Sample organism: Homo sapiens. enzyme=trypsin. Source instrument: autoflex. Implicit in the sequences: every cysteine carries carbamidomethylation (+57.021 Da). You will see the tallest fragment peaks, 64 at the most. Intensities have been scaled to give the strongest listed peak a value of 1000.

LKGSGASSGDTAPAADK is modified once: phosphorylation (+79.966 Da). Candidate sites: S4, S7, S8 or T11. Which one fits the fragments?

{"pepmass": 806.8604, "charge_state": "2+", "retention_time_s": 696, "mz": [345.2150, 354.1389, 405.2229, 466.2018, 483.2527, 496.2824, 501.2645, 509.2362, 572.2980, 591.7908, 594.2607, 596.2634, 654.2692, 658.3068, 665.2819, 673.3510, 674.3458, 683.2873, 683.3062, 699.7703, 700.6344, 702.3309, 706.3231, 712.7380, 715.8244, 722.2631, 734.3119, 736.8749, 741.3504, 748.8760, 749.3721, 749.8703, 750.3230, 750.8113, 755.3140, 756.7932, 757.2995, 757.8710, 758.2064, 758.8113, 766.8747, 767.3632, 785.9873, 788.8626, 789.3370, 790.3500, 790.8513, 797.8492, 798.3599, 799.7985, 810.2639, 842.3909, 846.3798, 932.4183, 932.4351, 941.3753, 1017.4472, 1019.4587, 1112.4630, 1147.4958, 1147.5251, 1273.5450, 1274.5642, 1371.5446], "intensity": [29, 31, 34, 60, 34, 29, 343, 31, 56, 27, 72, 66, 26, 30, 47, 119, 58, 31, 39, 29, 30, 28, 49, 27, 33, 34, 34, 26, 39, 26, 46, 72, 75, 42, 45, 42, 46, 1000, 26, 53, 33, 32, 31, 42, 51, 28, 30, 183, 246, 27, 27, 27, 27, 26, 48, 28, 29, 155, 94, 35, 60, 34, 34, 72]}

The site is S4: LKGS[Phospho]GASSGDTAPAADK. Checked against b4 at 466.2018, b6 at 594.2607 and y11 at 1019.4587: S4 fits, no fit for S7. b4 at 466.2018, b6 at 594.2607 and y11 at 1019.4587 can be explained by S4 but not by S8. S4, not T11, is consistent with b6 at 594.2607, y7 at 673.3510 and y11 at 1019.4587.

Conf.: 0.99
Interpreted peaks: 501.2645 (y5), 572.2980 (y6), 673.3510 (y7), 932.4351 (y10), 1019.4587 (y11), 1147.5251 (y13), 1371.5446 (y15), 750.3230 (y16²⁺), 466.2018 (b4), 594.2607 (b6), 1112.4630 (b12), 483.2527 (y5-H2O), 1273.5450 (y15-H3PO4), 496.2824 (b6-H3PO4), 842.3909 (b10-H3PO4), 596.2634 (b13-H2O²⁺), 591.7908 (b14-H3PO4²⁺), 757.8710 (precursor-H3PO4²⁺), 797.8492 (precursor-H2O²⁺), 798.3599 (precursor-NH3²⁺)